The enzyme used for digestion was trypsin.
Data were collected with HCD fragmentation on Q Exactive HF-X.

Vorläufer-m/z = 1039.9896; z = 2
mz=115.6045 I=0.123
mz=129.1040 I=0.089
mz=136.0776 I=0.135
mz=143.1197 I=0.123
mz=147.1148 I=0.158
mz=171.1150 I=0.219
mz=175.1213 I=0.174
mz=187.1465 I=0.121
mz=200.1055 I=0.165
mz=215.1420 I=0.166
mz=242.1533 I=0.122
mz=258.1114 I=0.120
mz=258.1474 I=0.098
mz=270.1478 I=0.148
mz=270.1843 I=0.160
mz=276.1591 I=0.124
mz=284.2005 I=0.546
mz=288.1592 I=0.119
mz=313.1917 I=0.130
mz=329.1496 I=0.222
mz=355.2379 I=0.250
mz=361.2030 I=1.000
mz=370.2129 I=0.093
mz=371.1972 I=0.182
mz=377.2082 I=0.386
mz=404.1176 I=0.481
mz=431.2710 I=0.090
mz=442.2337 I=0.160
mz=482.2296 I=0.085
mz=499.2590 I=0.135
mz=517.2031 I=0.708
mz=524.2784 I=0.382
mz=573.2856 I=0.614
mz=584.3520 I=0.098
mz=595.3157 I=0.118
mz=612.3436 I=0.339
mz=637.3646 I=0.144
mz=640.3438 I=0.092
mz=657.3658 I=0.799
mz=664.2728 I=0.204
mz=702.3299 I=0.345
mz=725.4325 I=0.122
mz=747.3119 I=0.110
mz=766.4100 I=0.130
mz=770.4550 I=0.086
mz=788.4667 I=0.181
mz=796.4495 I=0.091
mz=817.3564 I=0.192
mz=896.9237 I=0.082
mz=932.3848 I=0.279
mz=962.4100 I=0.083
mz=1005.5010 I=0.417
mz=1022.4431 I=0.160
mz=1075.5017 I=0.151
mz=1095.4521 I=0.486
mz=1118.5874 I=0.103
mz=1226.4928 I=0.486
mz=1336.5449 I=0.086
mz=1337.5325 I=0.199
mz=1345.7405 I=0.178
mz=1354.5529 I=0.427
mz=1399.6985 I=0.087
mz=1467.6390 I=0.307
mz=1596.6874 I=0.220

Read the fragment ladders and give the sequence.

From precursor m/z 1039.9896 and charge 2+, the neutral mass comes to 2077.965 Da.

y ladder, read from the C-terminal end, beginning with water plus a proton (19.018):
y1 175.1213: +156.1035 = R
y2 361.2030: +186.0817 = W
y4 573.2856: +212.0826 = a gap, perhaps D + P
y5 702.3299: +129.0443 = E
y6 817.3564: +115.0265 = D
y7 932.3848: +115.0284 = D
y8 1095.4521: +163.0673 = Y
y9 1226.4928: +131.0407 = M
y10 1354.5529: +128.0601 = Q
y11 1467.6390: +113.0861 = L/I
y12 1596.6874: +129.0484 = E
From the last y ion to the whole peptide (MH+): 482.28 = a stretch of undetermined residues

Beginning at a proton (1.007), read the b ions from the N-terminus:
b2 171.1150: +170.1077 = a gap, perhaps A + V, or G + L/I
b3 284.2005: +113.0855 = L/I
b4 355.2379: +71.0374 = A
b6 612.3436: +257.1057 = a gap, perhaps A + W, or E + Q
b7 725.4325: +113.0889 = L/I

Across the two ladders, b 355.2379 to the complement of y 1596.6874: 128.05 = Q

So far the sequence reads (170.1077 Da)LAQELQMYDDE(212.0826 Da)WR, with masses in place of the unread parts. Any L could be I.

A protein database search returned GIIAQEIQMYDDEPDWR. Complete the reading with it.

170.1077 Da is GI, whose residues add up to 170.106.
212.0826 Da is PD, whose residues add up to 212.080.
Whole peptide: calculated 2077.942 Da, measured 2077.965.

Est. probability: 99%
Marked peaks: 136.0776 [Imm-Y], 143.1197 [a2], 171.1150 [b2], 175.1213 [y1], 200.1055 [int(AQ)], 242.1533 [int(IQ)], 258.1114 [int(QE)], 284.2005 [b3], 313.1917 [int(IAQ)], 329.1496 [int(AQE)], 355.2379 [b4], 361.2030 [y2], 371.1972 [int(QEI)], 442.2337 [int(IAQE)], 499.2590 [int(QEIQ)], 573.2856 [y4], 584.3520 [a6], 595.3157 [b6-17], 612.3436 [b6], 702.3299 [y5], 725.4325 [b7], 817.3564 [y6], 932.3848 [y7], 1095.4521 [y8], 1226.4928 [y9], 1336.5449 [y10-18], 1337.5325 [y10-17], 1354.5529 [y10], 1467.6390 [y11], 1596.6874 [y12]